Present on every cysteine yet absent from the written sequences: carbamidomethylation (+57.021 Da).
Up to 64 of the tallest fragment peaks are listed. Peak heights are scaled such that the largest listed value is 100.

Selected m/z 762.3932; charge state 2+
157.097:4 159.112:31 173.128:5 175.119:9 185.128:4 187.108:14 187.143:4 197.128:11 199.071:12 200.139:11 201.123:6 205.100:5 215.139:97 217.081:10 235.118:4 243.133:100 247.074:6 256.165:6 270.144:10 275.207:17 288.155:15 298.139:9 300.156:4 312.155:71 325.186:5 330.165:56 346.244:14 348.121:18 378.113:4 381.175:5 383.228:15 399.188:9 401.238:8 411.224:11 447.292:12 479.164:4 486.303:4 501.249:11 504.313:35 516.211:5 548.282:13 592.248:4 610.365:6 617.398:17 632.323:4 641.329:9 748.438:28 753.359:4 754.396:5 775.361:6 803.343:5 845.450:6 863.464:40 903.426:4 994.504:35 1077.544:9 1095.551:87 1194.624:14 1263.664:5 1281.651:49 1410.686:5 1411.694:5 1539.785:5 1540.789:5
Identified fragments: 243.133: b2+; 215.139: a2+; 1095.551: y10+; 312.155: b3-H2O+; 330.165: b3+; 1281.651: y12+; 863.464: y8+; 994.504: y9+; 504.313: y5+; 159.112: int SV-CO; 748.438: y7+; 348.121: int TMD; 617.398: y6+; 275.207: y2+; 288.155: int SVT; 187.108: int SV; 1194.624: y11+; 346.244: y3+; 548.282: y10++; 447.292: y4+; 199.071: int ES-H2O; 411.224: b4-H2O+; 200.139: int AK; 270.144: int SVT-H2O; 217.081: int ES; 641.329: y12++; 1077.544: y10-H2O+; 201.123: int VT; 845.450: y8-H2O+; 247.074: int MD; 1411.694: y13+ isotope; 1410.686: y13+; 173.128: int VT-CO; 632.323: y12-H2O++; 378.113: int MDM; 479.164: int TMDM; 486.303: y5-H2O+
Peptide call: LESVTMDMLGTAKK [99%]
Modified residues: none | Calculated monoisotopic mass: 1522.7735 Da | Share of listed intensity explained: 84% | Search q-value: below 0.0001 | Neutral mass: 1522.772 Da | Order not fixed by the main ion series: none

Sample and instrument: The study covers Alteromonas macleodii and Ruegeria pomeroyi DSS-3. Sample conditions: strain: DSS-3; material: cells; medium: acetate. Proteolysis: trypsin. The instrument in this experiment was Orbitrap Fusion.